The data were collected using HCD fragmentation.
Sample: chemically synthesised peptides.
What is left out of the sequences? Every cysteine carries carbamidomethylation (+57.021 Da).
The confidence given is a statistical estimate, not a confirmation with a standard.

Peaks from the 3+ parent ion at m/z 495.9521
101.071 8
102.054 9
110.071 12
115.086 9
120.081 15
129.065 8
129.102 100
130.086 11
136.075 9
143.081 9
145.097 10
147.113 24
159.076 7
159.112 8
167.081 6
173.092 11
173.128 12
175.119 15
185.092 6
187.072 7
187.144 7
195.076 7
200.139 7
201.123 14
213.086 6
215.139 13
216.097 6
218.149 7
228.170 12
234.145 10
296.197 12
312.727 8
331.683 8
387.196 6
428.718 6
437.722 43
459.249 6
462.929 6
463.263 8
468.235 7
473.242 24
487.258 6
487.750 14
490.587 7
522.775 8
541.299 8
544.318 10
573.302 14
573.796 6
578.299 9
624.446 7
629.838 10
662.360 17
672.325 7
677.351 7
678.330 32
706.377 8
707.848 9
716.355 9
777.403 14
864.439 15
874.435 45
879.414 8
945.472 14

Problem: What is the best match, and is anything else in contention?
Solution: VKLTVAPDGSQSKR
Reliability: near certain

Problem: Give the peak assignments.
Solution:
m/z 874.435: y8
m/z 437.722: y8^2+
m/z 473.242: y9^2+
m/z 662.360: y6
m/z 175.119: y1
m/z 573.302: y11^2+
m/z 945.472: y9
m/z 228.170: b2
m/z 629.838: y12^2+
m/z 331.683: y6^2+
m/z 463.263: y13^3+ 13C
m/z 101.071: imm. Q
m/z 522.775: y10^2+
m/z 428.718: y8-H2O^2+
m/z 462.929: y13^3+